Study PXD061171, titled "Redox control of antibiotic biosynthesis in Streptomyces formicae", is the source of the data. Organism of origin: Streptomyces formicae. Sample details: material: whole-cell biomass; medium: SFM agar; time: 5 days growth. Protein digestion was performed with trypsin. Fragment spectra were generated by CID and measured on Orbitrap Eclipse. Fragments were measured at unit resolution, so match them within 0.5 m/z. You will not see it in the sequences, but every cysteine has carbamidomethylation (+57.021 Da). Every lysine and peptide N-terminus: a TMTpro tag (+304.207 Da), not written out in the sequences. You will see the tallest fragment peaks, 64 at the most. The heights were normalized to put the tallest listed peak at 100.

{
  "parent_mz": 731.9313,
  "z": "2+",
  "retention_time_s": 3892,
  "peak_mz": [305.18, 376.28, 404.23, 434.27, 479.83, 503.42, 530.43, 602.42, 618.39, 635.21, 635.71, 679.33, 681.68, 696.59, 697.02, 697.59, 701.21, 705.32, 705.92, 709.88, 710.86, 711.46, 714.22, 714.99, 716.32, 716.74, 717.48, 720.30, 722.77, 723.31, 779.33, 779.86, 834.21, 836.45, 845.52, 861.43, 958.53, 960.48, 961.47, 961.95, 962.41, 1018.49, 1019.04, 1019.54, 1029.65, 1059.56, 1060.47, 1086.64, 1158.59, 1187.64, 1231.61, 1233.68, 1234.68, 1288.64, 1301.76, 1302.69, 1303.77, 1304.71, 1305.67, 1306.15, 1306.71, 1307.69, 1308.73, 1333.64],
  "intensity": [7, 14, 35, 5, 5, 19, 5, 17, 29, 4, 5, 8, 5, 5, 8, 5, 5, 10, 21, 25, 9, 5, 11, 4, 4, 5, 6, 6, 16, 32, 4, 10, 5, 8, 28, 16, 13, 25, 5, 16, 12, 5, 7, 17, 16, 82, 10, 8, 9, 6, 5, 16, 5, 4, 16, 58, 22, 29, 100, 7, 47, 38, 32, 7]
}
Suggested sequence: VVVNELAGTTR [99%]
Modifications: only the fixed ones; Calculated monoisotopic mass: 1461.8476 Da; Error: +0.3 ppm; Intensity explained: 36%; Organism: Streptomyces formicae; Stretches of unproven order: none
Ions assigned: y4 (434.27), y6 +LA (618.39), y8 +NE (861.43), y9 +V (960.48), y10 +V (1059.56), y10++ (530.43), b1 +V (404.23), b2 +V (503.42), b3 +V (602.42), b4 +N (716.32), b5 +E (845.52), b6 +L (958.53), b7 +A (1029.65), b8 +G (1086.64), b9 +T (1187.64), b10 +T (1288.64), a1 (376.28), precursor-H2O++ (723.31), y9 isotope (961.47), y10 isotope (1060.47)